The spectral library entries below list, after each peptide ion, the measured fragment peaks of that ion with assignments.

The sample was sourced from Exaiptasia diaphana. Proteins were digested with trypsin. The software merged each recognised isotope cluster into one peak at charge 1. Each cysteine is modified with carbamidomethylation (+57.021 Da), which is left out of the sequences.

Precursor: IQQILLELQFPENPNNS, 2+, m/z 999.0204
101.997 6
105.984 6
112.051 16
114.781 6
118.754 6
119.969 8
120.081 10 imm F
120.279 6
126.037 7
127.335 7
136.062 14
136.572 8
152.057 21
162.097 8
178.222 7
178.248 15
178.261 13
178.276 50
178.306 61
178.320 14
178.334 10
178.345 9
178.360 8
204.161 9
212.103 11 internal-NP
226.540 10
242.150 15 b2
248.599 9
320.498 9
335.982 11
353.182 10 b3-NH3
366.201 10
370.209 17 b3
371.910 9
376.795 10
431.189 76 y4
483.295 12 b4
545.230 16 y5
754.299 11 y7-NH3
771.328 100 y7
778.708 10
838.506 15 b7
918.393 43 y8
951.586 21 b8
1006.566 20
1069.553 11
1104.550 20
1131.193 11
1743.719 13
Probability: 99%

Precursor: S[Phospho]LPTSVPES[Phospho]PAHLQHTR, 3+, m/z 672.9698
112.051 7
126.032 5
126.091 2
129.102 8
136.062 4
152.057 4
155.118 11
168.065 2
171.113 6 internal-PT-CO
183.113 5 b2-H3PO4
199.107 7 internal-PT
226.118 2
226.155 4
244.129 4
253.095 4 a2
268.130 6 internal-PTS-H2O
280.166 9 b3-H3PO4
286.139 4 internal-PTS
304.162 4
339.203 5
357.214 5
367.198 9
381.214 4 b4-H3PO4
385.208 4 internal-PTSV
394.102 2 internal-PES[Phospho]
480.260 6 y8^2
480.762 6 y8^2 13C
541.284 5 y4
549.303 4
563.760 4 y9^2
573.604 5
623.318 2
640.640 5
641.017 6
654.367 2 y5
677.356 3 y12-H3PO4^2
677.801 12
771.397 8 y14-H3PO4^2
791.427 4 y6
810.395 2
819.921 5 y15-H3PO4^2
820.390 10 y14^2
825.381 3
858.883 4
959.513 4 y8
984.519 6
1028.538 17 y9-H3PO4
1236.620 6
1254.633 61 y11-H3PO4
1336.679 6
1352.608 81 y11
1440.730 14 y13-H3PO4
1451.677 8 y12
1538.708 21 y13
1561.821 10
1579.834 24
1638.836 27 y15-H3PO4
1640.757 14
1736.811 100 y15
1802.926 4
1820.940 30
1900.884 6
1918.040 71
2017.022 4
Probability: 99%

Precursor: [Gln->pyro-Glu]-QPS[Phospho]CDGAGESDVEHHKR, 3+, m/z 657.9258
110.072 36 imm H
112.051 41
129.103 93
130.087 13
136.063 43
147.113 23
152.057 24
159.077 7 internal-GE-CO
173.039 7
175.120 57 y1
181.098 11 a2
187.072 16 internal-GE
191.082 22 b2-H2O
199.072 9 internal-ES-H2O
200.140 13
201.124 8
209.093 32 b2
217.083 14 internal-ES
236.068 8
244.094 7 internal-DGA
244.167 11
248.162 14
253.094 18
254.078 14
258.147 9
286.105 8
289.171 11 y4^2
295.141 66
303.215 26 y2
304.163 44
312.051 7
314.099 6
330.061 7
347.137 29
410.151 10
440.275 43 y3
462.164 17
549.221 12
553.170 15 b5-H3PO4
577.334 51 y4
588.783 6
610.195 14 b6-H3PO4
610.967 7
668.356 13
706.379 41 y5
805.446 54 y6
834.366 8
920.471 17 y7
948.458 12
1007.507 88 y8
1017.477 29
1088.517 9
1100.582 10
1118.599 81
1136.609 31
1193.570 100 y10
1198.610 9
1216.611 85
1234.584 7
1264.606 26 y11
1303.616 13 y12-H2O
1321.630 83 y12
1418.644 11 y13-H2O
1436.660 28 y13
Probability: 99%

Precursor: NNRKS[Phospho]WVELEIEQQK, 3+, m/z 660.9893
112.906 16
119.498 18
129.103 17 y1-H2O
130.065 64
130.087 23 y1-NH3
136.076 18
151.997 16
159.091 24 imm W
203.240 24
212.440 16
228.135 18
229.117 17
233.958 17
237.350 18
282.433 16
340.648 17 b5^2
370.702 17
386.203 42 y3-NH3
420.235 62
469.222 47
498.753 17 b8-H3PO4^2
507.607 16
513.290 100 b4
532.272 32 y4
543.143 17
582.308 18 b5-H3PO4
586.854 19
645.356 22 y5
723.372 18
774.399 21 y6
887.475 21 y7
975.745 18
981.640 17
1016.522 23 y8
1290.065 18
1325.350 24
1493.443 21
2011.062 19
Probability: 99%